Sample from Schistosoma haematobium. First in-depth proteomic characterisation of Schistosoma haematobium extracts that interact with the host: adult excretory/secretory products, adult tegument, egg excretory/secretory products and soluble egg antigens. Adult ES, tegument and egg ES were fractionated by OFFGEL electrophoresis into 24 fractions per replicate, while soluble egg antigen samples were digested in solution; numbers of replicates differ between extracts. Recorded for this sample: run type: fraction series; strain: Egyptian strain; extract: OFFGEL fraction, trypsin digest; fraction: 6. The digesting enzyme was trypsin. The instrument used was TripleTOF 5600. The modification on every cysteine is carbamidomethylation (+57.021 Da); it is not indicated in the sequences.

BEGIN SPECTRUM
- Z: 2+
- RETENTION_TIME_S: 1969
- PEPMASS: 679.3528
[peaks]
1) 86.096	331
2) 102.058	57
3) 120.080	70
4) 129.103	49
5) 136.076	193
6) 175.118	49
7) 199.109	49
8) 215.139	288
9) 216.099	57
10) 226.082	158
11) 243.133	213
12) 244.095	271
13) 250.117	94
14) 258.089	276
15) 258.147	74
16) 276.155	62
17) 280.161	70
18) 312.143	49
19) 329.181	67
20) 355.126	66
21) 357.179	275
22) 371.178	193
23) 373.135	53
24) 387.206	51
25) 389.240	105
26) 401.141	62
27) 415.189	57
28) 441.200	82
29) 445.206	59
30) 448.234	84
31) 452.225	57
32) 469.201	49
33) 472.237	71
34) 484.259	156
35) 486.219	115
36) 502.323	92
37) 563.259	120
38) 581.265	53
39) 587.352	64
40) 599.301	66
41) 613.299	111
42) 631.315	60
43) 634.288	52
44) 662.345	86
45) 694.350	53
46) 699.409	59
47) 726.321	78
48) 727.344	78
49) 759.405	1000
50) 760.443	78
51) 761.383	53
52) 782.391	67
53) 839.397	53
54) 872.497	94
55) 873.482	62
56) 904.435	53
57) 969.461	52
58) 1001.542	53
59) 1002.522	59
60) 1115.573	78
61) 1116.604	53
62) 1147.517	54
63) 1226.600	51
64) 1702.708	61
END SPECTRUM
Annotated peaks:
- imm L/I, 86.096
- imm E, 102.058
- y1-18, 129.103
- a2, 215.139
- int(EN-28), 216.099
- int(EN-18), 226.082
- b2, 243.133
- int(EN), 244.095
- int(PC), 258.089
- y2-18, 258.147
- y2, 276.155
- a3, 329.181
- int(ENE-18), 355.126
- b3, 357.179
- int(IPC), 371.178
- int(ENE), 373.135
- int(CLL), 387.206
- y3, 389.240
- b4-17, 469.201
- int(IPCL), 484.259
- b4, 486.219
- y4, 502.323
- b5, 599.301
- int(PCLLE), 613.299
- y5, 662.345
- y6, 759.405
- y7, 872.497
- b8, 969.461
- y8, 1001.542
- y9, 1115.573
- y10-18, 1226.600
Suggested sequence: IENEIPCLLEK [0.99]
Modifications: only the fixed ones | Precursor mass error: -3.6 ppm | Backbone bonds with an ion: 8 of 10 | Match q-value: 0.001 | Neutral mass: 1356.691 Da